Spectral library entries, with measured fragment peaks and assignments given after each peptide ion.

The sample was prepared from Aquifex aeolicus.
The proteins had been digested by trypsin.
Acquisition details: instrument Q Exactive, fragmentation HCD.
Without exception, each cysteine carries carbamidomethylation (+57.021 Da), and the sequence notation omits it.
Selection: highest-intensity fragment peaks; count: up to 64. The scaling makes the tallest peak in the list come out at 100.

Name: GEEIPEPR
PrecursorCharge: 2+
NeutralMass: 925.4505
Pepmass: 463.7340
mz: [159.077, 167.055, 167.081, 171.112, 175.119, 186.124, 187.056, 187.072, 187.144, 197.128, 199.108, 200.104, 201.123, 207.112, 212.103, 215.139, 223.064, 240.135, 243.133, 249.638, 255.116, 255.145, 258.146, 272.172, 276.155, 283.108, 298.101, 299.062, 316.114, 359.029, 360.029, 361.026, 376.649, 381.215, 385.654, 401.212, 404.212, 406.206, 406.664, 413.214, 415.670, 417.247, 430.090, 438.188, 446.198, 454.720, 473.234, 498.268, 533.275, 534.245, 563.317, 567.279, 611.349, 664.373, 695.346, 696.342, 714.349, 728.365, 740.392, 761.419, 777.369, 811.389, 812.375, 875.366]
I: [26.2, 3.9, 3.1, 9.1, 10.9, 17.5, 3.7, 58.2, 18.3, 9.7, 5.5, 6.1, 4.6, 6.2, 3.3, 15.3, 4.1, 3.2, 6.8, 14.2, 11.7, 9.5, 4.8, 50.2, 4.5, 7.0, 4.1, 4.3, 43.2, 10.7, 23.6, 16.0, 5.0, 5.2, 7.4, 5.6, 11.1, 3.3, 5.2, 13.3, 5.2, 3.3, 8.2, 4.7, 8.7, 4.3, 3.3, 100.0, 3.4, 3.6, 4.0, 12.3, 14.6, 4.7, 3.4, 3.5, 8.2, 8.7, 20.1, 4.1, 5.0, 3.6, 3.6, 26.9]
label: ["a2", null, null, null, "y1", null, null, "b2", null, null, null, null, null, null, null, "EI-CO internal", null, null, "EI internal", "y4++", null, "y2-NH3", null, "y2", null, null, "b3-H2O", null, "b3", null, null, null, null, null, null, "y3", null, null, null, null, null, null, null, null, null, null, null, "y4", null, null, null, null, "y5", null, null, null, null, null, "y6", null, null, null, null, null]
Est. probability: 99%

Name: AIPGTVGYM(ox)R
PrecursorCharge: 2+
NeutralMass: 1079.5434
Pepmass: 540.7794
mz: [155.081, 157.134, 169.134, 173.128, 175.119, 185.128, 185.165, 193.097, 199.181, 201.123, 202.682, 204.135, 215.139, 219.149, 221.092, 227.176, 233.165, 238.118, 243.134, 244.130, 249.160, 256.129, 261.159, 275.207, 277.085, 289.161, 301.059, 334.178, 337.186, 356.214, 407.713, 416.457, 416.718, 439.712, 448.718, 478.239, 503.317, 577.310, 616.404, 617.420, 641.310, 678.359, 718.357, 726.452, 727.445, 735.380, 742.362, 743.355, 745.446, 745.682, 782.336, 799.376, 832.431, 833.414, 834.364, 858.525, 859.538, 894.435, 895.421, 896.436]
I: [25.4, 52.9, 8.7, 16.3, 26.8, 17.6, 8.6, 38.3, 17.0, 13.0, 7.1, 12.2, 14.8, 14.0, 22.7, 8.8, 12.6, 7.9, 15.3, 7.4, 6.4, 18.2, 12.3, 14.3, 6.8, 14.3, 13.8, 11.6, 10.0, 8.2, 12.4, 6.9, 31.7, 46.6, 100.0, 24.4, 10.0, 13.0, 10.5, 7.6, 22.7, 12.5, 8.4, 13.5, 8.2, 24.3, 24.2, 12.6, 20.3, 7.7, 15.6, 62.0, 44.8, 13.6, 12.3, 10.8, 10.2, 10.6, 13.0, 38.3]
label: [null, "a2", null, null, "y1", "b2", null, null, null, null, null, null, null, null, null, null, null, "PGT-H2O internal", null, null, null, "PGT internal", null, null, null, null, null, null, null, null, null, null, "y8-CH4SO++", "y8-H2O++", "y8++", "y4-CH4SO", null, "y5-CH4SO", null, null, "y5", "y6-CH4SO", null, null, null, "y7-CH4SO", "y6", null, null, null, null, "y7", "y8-CH4SO", null, null, null, null, null, null, "y8"]
Est. probability: 99%

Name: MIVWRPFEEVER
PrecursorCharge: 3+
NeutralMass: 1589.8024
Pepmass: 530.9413
mz: [157.133, 158.091, 159.091, 167.082, 169.133, 171.112, 172.115, 175.119, 183.149, 185.091, 185.164, 195.076, 196.061, 197.128, 199.181, 200.139, 201.123, 207.112, 211.968, 213.087, 213.159, 215.139, 217.137, 227.175, 229.117, 243.132, 245.132, 258.145, 259.074, 288.203, 326.163, 331.233, 344.163, 372.159, 403.229, 442.255, 444.317, 450.271, 455.289, 470.277, 485.247, 489.701, 522.262, 559.347, 624.312, 659.827, 661.320, 672.431, 673.846, 678.833, 685.869, 694.372, 730.386, 735.398, 735.889, 766.655, 785.516, 816.445, 834.472, 905.434, 944.470, 1044.520, 1172.574, 1173.583]
I: [2.1, 1.9, 4.1, 2.0, 1.6, 1.6, 22.5, 14.6, 2.2, 1.7, 5.5, 3.3, 3.8, 3.1, 16.0, 1.9, 5.9, 2.6, 1.7, 1.9, 1.8, 2.4, 56.2, 7.2, 1.7, 1.8, 13.1, 1.7, 5.3, 8.7, 5.6, 2.0, 2.0, 4.0, 3.6, 2.7, 2.1, 2.4, 2.6, 1.7, 1.8, 1.8, 1.8, 6.9, 34.4, 2.2, 2.0, 4.8, 100.0, 1.9, 1.9, 2.5, 30.8, 8.8, 3.4, 1.9, 7.4, 1.9, 15.4, 21.0, 3.7, 3.3, 2.5, 3.1]
label: [null, "y1-NH3", "imm. W", null, null, null, null, "y1", null, null, "IV-CO internal", null, null, null, null, null, "EV-CO internal", null, null, null, "IV internal", null, "a2", null, "EV internal", null, "b2", null, null, null, null, null, null, null, "y3", "VWR internal", null, null, null, null, null, null, "y8-H2O++", null, "y9++", null, "y5", null, "y10++", null, null, null, "y11++", null, null, null, null, null, null, "y7", null, "y8-NH3", null, null]
Est. probability: 99%

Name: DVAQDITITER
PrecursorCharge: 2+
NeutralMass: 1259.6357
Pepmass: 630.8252
mz: [157.133, 169.133, 171.112, 175.119, 183.076, 185.128, 185.165, 187.107, 192.102, 197.128, 200.102, 213.158, 215.102, 215.137, 229.118, 231.096, 237.123, 244.092, 247.107, 265.118, 286.139, 287.138, 298.104, 303.165, 304.162, 312.155, 315.129, 330.164, 348.154, 388.182, 400.220, 405.208, 421.703, 441.198, 479.161, 479.253, 515.266, 518.292, 529.219, 619.340, 666.346, 677.337, 695.306, 732.423, 781.371, 806.368, 842.398, 847.450, 894.456, 919.445, 929.433, 947.498, 957.498, 958.483, 975.508, 995.508, 996.496, 1011.510, 1029.522, 1046.544, 1048.515, 1075.555, 1085.524, 1155.602]
I: [3.8, 4.0, 3.8, 14.8, 10.3, 4.4, 4.3, 100.0, 8.4, 2.8, 26.6, 2.7, 59.4, 3.6, 2.8, 2.8, 6.6, 6.8, 3.8, 2.8, 16.2, 2.8, 4.2, 4.6, 4.4, 3.4, 24.7, 3.3, 3.0, 3.9, 3.3, 22.5, 4.3, 3.3, 2.9, 12.9, 2.8, 17.5, 5.3, 62.7, 3.7, 8.1, 3.1, 42.9, 8.3, 3.0, 8.5, 95.8, 4.8, 2.7, 5.2, 3.2, 3.3, 16.1, 41.1, 7.2, 4.7, 4.7, 4.3, 52.2, 5.9, 2.9, 3.6, 2.9]
label: [null, null, "VA internal", "y1", null, null, null, "a2", null, "IT-H2O internal", "AQ internal", null, "b2", "IT internal", "DI internal", "TE internal", null, "QD internal", null, null, "b3", "y2-NH3", null, null, "y2", "DIT-H2O internal", "AQD internal", "DIT internal", null, "y3-NH3", null, "y3", null, null, null, "y8-H2O++", "y9-NH3++", "y4", "b5", "y5", null, null, null, "y6", null, null, null, "y7", null, null, null, null, null, "y8-NH3", "y8", null, null, null, "y9-NH3", "y9", null, null, null, null]
Est. probability: 99%

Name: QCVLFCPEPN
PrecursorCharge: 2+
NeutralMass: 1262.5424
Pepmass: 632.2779
mz: [169.097, 175.119, 185.092, 199.107, 201.124, 202.082, 213.087, 218.150, 221.128, 227.102, 229.118, 230.114, 249.160, 260.107, 272.069, 282.181, 289.095, 308.107, 308.172, 331.234, 363.250, 367.270, 370.155, 371.138, 373.190, 387.133, 388.167, 395.266, 409.221, 421.189, 444.318, 456.214, 466.306, 474.257, 483.239, 484.222, 501.250, 508.350, 520.262, 557.399, 579.389, 593.306, 599.299, 611.318, 616.233, 628.437, 630.305, 635.321, 648.319, 706.387, 724.404, 725.494, 781.425, 808.343, 824.428, 850.447, 868.455, 923.497, 937.481, 989.494, 1051.518, 1052.536, 1069.521, 1165.620]
I: [6.1, 4.3, 3.5, 3.9, 3.9, 3.4, 12.8, 3.2, 3.7, 8.3, 2.7, 100.0, 4.1, 2.6, 4.1, 11.7, 6.7, 2.9, 3.2, 4.4, 8.1, 3.3, 3.1, 13.2, 4.0, 10.5, 8.7, 9.6, 2.6, 3.5, 4.4, 4.0, 2.9, 4.5, 3.8, 8.9, 8.5, 3.9, 2.6, 2.8, 3.0, 4.5, 5.3, 4.3, 3.8, 3.7, 3.2, 2.7, 5.3, 4.5, 4.3, 35.8, 4.8, 4.2, 4.3, 3.8, 2.8, 2.8, 3.7, 4.7, 5.3, 16.2, 5.3, 4.4]
label: [null, null, null, "PE-CO internal", null, null, "y2-NH3", null, null, "PE internal", null, "y2", null, "CV internal", "b2-NH3", null, "b2", "FC internal", null, null, null, null, "b3-H2O", "b3-NH3", "CVL internal", "CPE internal", "b3", null, null, "LFC internal", null, "y4", null, null, "b4-H2O", "b4-NH3", "b4", null, "CVLF internal", null, null, null, null, null, "y5", null, "b5-H2O", null, "b5", null, null, null, null, "b6", null, null, null, null, null, null, null, null, null, null]
Est. probability: 99%